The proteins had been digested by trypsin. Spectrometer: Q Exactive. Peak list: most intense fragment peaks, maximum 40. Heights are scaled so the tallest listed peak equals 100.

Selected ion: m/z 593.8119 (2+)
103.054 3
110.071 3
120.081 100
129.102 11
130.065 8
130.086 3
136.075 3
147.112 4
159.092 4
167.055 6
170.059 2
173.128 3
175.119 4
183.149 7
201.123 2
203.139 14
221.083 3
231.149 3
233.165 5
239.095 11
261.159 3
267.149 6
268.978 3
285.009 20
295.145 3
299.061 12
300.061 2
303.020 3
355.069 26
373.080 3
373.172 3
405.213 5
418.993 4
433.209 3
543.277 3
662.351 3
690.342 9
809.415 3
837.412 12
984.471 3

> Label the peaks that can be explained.
y2 +LA at 203.139, b3 +KED at 373.172, b5 +VA at 543.277, b6 +F at 690.342, b7 +F at 837.412, b8 +F at 984.471, a6 at 662.351, a7 at 809.415, FL-CO internal at 233.165, FL internal at 261.159, FF-CO internal at 267.149, FF internal at 295.145, DVAF internal at 433.209, Imm-F at 120.081

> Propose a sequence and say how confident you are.
KEDVAFFFLA
Conf.: 99%
Other candidates: n/a

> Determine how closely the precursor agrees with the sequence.
Computed m/z 593.8108, giving +1.9 ppm error.

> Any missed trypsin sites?
1: after K1.

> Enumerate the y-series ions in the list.
y2.